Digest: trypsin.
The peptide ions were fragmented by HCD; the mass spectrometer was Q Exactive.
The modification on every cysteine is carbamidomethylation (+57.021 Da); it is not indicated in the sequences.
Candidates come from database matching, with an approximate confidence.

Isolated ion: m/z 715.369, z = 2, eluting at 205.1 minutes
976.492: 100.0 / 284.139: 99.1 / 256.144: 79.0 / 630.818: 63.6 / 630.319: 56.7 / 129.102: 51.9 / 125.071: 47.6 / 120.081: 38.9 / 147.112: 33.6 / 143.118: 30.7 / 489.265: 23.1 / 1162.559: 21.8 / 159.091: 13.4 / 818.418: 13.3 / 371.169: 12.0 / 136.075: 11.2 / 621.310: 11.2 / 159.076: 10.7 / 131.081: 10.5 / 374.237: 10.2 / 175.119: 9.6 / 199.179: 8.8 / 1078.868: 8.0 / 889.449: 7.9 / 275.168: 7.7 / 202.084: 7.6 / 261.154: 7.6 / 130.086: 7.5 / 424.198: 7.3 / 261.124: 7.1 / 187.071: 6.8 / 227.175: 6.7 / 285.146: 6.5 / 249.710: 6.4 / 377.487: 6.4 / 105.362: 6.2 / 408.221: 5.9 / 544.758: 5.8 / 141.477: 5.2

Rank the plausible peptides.
GLPWSATVEDVQK
Estimated confidence: firm, 99%

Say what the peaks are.
y1-H2O 129.102
y1-NH3 130.086
a2 143.118
y1 147.112
Imm-W 159.091
y2 275.168
PWS internal 371.169
y3 374.237
y4 489.265
y11-H2O(2+) 621.310
y11(2+) 630.319
y11(2+) isotope 630.818
y7 818.418
y8 889.449
y9 976.492
y10 1162.559

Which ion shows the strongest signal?
What appears at m/z 976.492 is y9, namely the last 9 residues (SATVEDVQK), charge 1+.

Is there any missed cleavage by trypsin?
It has none.

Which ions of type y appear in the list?
y1, y2, y3, y4, y7, y8, y9, y10 and y11.